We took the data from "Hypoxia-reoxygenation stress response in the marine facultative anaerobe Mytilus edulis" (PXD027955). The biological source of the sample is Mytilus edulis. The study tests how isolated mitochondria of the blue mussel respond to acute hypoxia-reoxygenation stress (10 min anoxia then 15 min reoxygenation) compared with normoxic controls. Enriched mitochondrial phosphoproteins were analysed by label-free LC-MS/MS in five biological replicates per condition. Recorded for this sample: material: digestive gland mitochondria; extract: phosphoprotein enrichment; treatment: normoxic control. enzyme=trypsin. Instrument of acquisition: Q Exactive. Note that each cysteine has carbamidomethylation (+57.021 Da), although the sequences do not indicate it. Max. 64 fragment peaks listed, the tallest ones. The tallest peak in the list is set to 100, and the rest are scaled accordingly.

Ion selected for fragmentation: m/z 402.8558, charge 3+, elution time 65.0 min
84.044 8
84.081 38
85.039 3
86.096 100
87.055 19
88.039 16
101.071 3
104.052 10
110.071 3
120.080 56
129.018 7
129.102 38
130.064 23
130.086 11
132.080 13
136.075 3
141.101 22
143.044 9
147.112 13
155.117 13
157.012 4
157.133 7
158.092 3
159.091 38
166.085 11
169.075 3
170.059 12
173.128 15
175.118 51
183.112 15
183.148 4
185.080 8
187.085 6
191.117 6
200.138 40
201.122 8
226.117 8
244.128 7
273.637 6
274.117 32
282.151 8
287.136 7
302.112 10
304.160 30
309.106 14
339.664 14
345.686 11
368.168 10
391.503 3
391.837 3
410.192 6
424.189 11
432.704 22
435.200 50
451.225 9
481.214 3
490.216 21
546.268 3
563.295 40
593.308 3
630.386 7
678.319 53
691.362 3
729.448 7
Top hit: NIDWDKMER - 0.99
Modified residues: none
Chemical formula: C51H79N15O17S
Monoisotopic mass: 1205.5499 Da
Explained intensity: 62%
Cleavages seen: 7 of 8
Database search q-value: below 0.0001
Species: Mytilus edulis
Neutral mass: 1205.546 Da
Order not fixed by the main ion series: N1-I2
Ion assignments:
- y1, 175.12
- y2, 304.16
- y3, 435.20
- y4, 563.30
- y4²⁺, 282.15
- y5, 678.32
- y5²⁺, 339.66
- y6²⁺, 432.70
- y7²⁺, 490.22
- y1-NH3, 158.09
- y2-NH3, 287.14
- y4-NH3, 546.27
- y4-NH3²⁺, 273.64
- y6-NH3²⁺, 424.19
- y7-H2O²⁺, 481.21
- a1, 87.06
- a2, 200.14
- int(DK), 244.13
- int(DW-CO), 274.12
- int(DW), 302.11
- immonium E-H2O, 84.04
- immonium K-NH3, 84.08
- immonium L/I, 86.10
- immonium D, 88.04
- immonium M, 104.05
- immonium W, 159.09